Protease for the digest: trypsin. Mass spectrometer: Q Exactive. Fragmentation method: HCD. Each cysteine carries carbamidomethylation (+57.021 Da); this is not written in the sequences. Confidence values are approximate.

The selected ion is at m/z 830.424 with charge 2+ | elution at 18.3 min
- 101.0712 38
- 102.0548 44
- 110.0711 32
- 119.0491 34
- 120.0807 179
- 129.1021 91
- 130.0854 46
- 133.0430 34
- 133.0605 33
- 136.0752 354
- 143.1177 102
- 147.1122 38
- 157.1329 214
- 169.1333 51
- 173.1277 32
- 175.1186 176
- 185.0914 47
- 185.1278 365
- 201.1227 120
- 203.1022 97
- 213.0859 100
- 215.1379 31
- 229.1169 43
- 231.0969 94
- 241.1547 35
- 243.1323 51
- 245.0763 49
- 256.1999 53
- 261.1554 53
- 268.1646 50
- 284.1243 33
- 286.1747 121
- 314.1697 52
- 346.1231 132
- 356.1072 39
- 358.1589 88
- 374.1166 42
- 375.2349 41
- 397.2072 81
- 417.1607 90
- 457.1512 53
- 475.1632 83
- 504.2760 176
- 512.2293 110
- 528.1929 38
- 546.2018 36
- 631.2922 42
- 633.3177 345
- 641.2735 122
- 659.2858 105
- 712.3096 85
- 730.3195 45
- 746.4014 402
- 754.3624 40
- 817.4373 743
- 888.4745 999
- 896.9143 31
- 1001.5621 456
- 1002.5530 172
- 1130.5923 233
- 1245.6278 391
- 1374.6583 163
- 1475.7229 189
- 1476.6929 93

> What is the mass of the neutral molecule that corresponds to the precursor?
1658.833 Da, calculated as (m/z − 1.00728) × 2.

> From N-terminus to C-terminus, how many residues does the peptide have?
15 residues in total.

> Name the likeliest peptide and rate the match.
IATEDQ[+0.9840]LAAIEETVR, 99%

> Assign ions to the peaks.
888.4745 = y8 | 817.4373 = y7 | 1001.5621 = y9 | 746.4014 = y6 | 1245.6278 = y11 | 185.1278 = b2 | 633.3177 = y5 | 1130.5923 = y10 | 157.1329 = a2 | 1475.7229 = y13 | 175.1186 = y1 | 504.2760 = y4 | 1374.6583 = y12 | 346.1231 = internal-TED | 641.2735 = b6-H2O | 286.1747 = b3 | 201.1227 = internal-TV | 512.2293 = b5-H2O | 659.2858 = b6 | 213.0859 = internal-TE-H2O | 203.1022 = internal-TE-CO | 231.0969 = internal-TE | 417.1607 = internal-ATED | 358.1589 = internal-DQ[+0.9840]L | 475.1632 = internal-TEDQ[+0.9840] | 397.2072 = b4-H2O | 314.1697 = internal-Q[+0.9840]LA | 243.1323 = internal-Q[+0.9840]L | 268.1646 = b3-H2O | 245.0763 = internal-ED | 102.0548 = immonium E | 374.1166 = internal-EDQ[+0.9840] | 631.2922 = a6 | 375.2349 = y3 | 754.3624 = b7-H2O | 356.1072 = internal-EDQ[+0.9840]-H2O | 173.1277 = internal-TV-CO | 215.1379 = internal-Q[+0.9840]L-CO

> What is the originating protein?
Pyruvate dehydrogenase E1 component subunit alpha, mitochondrial (pdhA, Q54C70, Dictyostelium discoideum), residues 320 to 334.

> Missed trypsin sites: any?
The peptide contains none.